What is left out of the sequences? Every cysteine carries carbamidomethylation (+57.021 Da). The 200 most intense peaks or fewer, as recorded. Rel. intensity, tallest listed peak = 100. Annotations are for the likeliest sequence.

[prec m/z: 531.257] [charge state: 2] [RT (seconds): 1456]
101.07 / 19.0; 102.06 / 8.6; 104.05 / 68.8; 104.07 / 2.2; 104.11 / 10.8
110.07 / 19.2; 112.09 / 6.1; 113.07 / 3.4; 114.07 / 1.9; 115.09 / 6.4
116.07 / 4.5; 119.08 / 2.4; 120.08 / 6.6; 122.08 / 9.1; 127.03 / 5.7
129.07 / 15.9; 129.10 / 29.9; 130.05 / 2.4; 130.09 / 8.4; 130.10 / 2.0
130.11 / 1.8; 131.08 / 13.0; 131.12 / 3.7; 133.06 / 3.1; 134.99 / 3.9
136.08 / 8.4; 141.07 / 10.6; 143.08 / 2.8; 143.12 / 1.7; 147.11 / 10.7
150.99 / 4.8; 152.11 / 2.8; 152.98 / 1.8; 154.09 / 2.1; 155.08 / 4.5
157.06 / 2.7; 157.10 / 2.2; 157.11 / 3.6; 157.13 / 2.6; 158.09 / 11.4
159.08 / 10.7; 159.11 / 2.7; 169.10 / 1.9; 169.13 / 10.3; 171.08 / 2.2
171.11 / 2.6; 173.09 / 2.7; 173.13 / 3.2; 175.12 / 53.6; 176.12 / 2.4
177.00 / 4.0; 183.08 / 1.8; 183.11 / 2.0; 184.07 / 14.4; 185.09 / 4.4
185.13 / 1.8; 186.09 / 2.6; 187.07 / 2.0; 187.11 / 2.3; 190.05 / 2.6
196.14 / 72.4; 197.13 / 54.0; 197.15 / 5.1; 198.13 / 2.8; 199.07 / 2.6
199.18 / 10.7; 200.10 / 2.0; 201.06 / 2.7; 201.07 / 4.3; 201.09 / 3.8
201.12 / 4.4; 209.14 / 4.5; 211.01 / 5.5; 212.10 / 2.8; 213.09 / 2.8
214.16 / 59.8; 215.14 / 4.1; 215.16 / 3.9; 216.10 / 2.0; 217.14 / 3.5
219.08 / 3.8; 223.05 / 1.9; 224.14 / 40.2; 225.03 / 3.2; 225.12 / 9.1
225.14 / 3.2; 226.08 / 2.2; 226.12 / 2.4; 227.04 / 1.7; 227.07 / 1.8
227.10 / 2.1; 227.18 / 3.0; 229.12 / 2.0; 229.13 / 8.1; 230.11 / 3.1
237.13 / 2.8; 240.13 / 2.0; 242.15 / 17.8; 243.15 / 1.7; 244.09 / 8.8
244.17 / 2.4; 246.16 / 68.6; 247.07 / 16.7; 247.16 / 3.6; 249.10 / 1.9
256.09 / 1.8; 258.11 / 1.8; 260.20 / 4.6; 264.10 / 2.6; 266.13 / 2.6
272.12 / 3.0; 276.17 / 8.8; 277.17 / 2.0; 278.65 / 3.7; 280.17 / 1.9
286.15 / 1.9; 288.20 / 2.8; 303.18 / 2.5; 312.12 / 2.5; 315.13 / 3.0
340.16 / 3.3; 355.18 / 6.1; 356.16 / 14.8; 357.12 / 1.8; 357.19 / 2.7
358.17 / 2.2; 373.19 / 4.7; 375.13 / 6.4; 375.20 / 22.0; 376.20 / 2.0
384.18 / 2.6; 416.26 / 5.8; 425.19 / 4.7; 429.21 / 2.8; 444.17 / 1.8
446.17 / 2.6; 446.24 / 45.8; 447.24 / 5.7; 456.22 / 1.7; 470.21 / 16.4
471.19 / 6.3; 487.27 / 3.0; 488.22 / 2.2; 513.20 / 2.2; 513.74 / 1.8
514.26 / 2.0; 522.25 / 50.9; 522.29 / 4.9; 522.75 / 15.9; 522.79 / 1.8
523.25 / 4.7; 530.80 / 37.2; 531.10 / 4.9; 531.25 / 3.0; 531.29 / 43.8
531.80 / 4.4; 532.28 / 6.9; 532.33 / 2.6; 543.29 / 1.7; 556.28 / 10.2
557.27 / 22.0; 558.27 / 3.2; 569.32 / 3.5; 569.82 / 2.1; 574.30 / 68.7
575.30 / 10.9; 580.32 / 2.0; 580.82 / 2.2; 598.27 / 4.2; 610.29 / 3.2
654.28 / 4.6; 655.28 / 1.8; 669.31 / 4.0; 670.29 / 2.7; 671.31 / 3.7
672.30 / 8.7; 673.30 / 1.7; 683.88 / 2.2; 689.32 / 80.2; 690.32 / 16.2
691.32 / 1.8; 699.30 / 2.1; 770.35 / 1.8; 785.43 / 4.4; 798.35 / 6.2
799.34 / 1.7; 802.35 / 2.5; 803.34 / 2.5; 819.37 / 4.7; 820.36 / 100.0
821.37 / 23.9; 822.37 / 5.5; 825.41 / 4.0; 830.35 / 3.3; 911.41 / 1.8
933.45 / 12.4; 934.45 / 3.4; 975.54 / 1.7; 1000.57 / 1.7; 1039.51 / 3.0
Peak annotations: [(175.12, "y1"), (246.16, "y2"), (375.20, "y3"), (446.24, "y4"), (574.30, "y5"), (689.32, "y6"), (820.36, "y7"), (933.45, "y8"), (242.15, "b2"), (373.19, "b3"), (488.22, "b4"), (157.11, "y1-18"), (158.09, "y1-17"), (229.13, "y2-17"), (357.19, "y3-18"), (358.17, "y3-17"), (429.21, "y4-17"), (556.28, "y5-18"), (557.27, "y5-17"), (278.65, "y5-18^2"), (671.31, "y6-18"), (672.30, "y6-17"), (802.35, "y7-18"), (803.34, "y7-17"), (224.14, "b2-18"), (225.12, "b2-17"), (355.18, "b3-18"), (356.16, "b3-17"), (470.21, "b4-18"), (471.19, "b4-17"), (598.27, "b5-18"), (669.31, "b6-18"), (670.29, "b6-17"), (798.35, "b7-18"), (101.07, "a1"), (214.16, "a2"), (522.25, "prec-18^2"), (531.25, "prec^2"), (173.09, "int AE-28"), (183.08, "int AE-18"), (200.10, "int QA"), (201.09, "int AE"), (216.10, "int DQ-28"), (219.08, "int MD-28"), (244.09, "int DQ"), (247.07, "int MD"), (272.12, "int AEA"), (315.13, "int DQA"), (375.13, "int MDQ"), (444.17, "int DQAE"), (446.17, "int MDQA"), (102.06, "imm E"), (104.05, "imm M"), (112.09, "imm R-17"), (176.12, "y1+i"), (215.16, "a2+i"), (225.14, "b2-18+i"), (243.15, "b2+i"), (247.16, "y2+i"), (376.20, "y3+i"), (447.24, "y4+i"), (522.75, "prec-18^2+i"), (523.25, "prec-18^2+2i"), (558.27, "y5-17+i"), (575.30, "y5+i"), (673.30, "y6-17+i"), (690.32, "y6+i"), (691.32, "y6+2i"), (799.34, "b7-18+i"), (821.37, "y7+i"), (822.37, "y7+2i"), (934.45, "y8+i")]
Candidate: QLMDQAEAR, probability 0.99
Formula: C42H72N14O16S | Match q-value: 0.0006 | Measured neutral mass: 1060.499 Da | Order not shown by the fragments: none

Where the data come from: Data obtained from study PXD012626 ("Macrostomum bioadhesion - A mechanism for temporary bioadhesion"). Taxonomy: Macrostomum lignano. The sample: strain: DV1. Protease: trypsin. These are HCD spectra acquired on Q Exactive.